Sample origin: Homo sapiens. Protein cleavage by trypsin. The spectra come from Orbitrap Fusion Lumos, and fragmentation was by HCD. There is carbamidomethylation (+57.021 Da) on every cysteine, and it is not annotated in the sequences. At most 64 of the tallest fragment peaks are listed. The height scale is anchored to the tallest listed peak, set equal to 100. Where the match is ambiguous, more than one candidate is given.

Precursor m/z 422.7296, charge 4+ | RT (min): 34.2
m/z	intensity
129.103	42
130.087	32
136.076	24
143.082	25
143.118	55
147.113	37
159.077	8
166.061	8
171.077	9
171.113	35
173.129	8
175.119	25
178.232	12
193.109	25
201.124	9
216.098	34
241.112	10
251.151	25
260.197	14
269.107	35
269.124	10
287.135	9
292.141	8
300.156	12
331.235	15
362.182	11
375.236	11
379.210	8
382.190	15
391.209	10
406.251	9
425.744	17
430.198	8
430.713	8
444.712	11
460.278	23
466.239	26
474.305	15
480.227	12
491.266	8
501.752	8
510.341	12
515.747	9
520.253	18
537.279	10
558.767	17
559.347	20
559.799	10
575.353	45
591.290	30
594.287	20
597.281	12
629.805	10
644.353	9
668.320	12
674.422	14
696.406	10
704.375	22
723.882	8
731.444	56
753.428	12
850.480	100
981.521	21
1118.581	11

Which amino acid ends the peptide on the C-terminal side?
Residue: lysine (K).

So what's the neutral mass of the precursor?
1686.889 Da [(m/z − 1.00728) × 4].

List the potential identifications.
1. VAASQIHMPGHVEALK	firm

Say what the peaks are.
y1 (147.113), y2 (260.197), y3 (331.235), y4 (460.278), y5 (559.347), y6 (696.406), y7 (753.428), y8 (850.480), y8++ (425.744), y9 (981.521), y9++ (491.266), y10 (1118.581), y10++ (559.799), y13++ (723.882), b2 (171.113), y1-H2O (129.103), y1-NH3 (130.087), a2 (143.118), internal-ASQ-H2O (269.124), internal-ASQ (287.135), internal-PGH (292.141), internal-VEA (300.156), internal-QIH (379.210), internal-IHM (382.190), internal-PGHV (391.209), internal-SQIH (466.239), internal-PGHVE (520.253), internal-PGHVEA (591.290)

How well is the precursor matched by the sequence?
The m/z should be 422.7292 in theory, so the error is +1.0 ppm.

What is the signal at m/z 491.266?
Peak m/z 491.266 -> y9++: the last 9 residues (MPGHVEALK), charge 2+.

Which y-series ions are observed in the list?
y1, y2, y3, y4, y5, y6, y7, y8, y9, y10 and y13.